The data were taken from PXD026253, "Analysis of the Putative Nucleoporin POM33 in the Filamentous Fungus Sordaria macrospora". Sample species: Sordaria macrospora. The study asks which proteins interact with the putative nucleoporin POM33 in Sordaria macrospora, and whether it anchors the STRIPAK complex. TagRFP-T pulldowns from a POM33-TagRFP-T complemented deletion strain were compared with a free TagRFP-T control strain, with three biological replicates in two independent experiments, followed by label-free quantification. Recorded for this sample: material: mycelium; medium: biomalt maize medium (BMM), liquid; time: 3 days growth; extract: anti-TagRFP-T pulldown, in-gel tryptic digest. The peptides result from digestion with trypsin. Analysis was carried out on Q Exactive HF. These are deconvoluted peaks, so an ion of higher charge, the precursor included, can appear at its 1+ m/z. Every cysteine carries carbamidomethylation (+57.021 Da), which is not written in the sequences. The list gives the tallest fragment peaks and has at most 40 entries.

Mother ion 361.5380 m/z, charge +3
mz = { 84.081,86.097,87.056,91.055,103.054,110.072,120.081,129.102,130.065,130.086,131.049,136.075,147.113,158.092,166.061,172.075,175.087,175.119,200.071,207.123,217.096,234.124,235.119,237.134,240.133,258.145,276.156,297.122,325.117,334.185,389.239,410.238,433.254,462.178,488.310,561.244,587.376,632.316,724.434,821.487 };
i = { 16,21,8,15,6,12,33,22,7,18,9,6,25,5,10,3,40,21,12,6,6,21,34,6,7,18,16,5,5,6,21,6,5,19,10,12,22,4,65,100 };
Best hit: NFPHVVLEK
ID confidence: firm
Competing matches: none close
Formula: C51H79N13O13
Theoretical neutral mass: 1081.5920 Da
Precursor mass error: +0.1 ppm
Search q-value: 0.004
Protein: OPT oligopeptide transporter (SMACR_03063, A0A8S8ZU29)
Location: 92-100
Measured neutral mass: 1081.592 Da
Cleavage: one end was not made by the enzyme
Peak assignments:
- immonium K-NH3, 84.081
- immonium L/I, 86.097
- a1+, 87.056
- immonium H, 110.072
- immonium F, 120.081
- y1-H2O+, 129.102
- y1-NH3+, 130.086
- y1+, 147.113
- internal PH-CO, 207.123
- a2+, 234.124
- internal PH, 235.119
- internal HV, 237.134
- y2-H2O+, 258.145
- y2+, 276.156
- internal PHV, 334.185
- y3+, 389.239
- internal PHVV, 433.254
- y4+, 488.310
- y5+, 587.376
- y6+, 724.434
- y7+, 821.487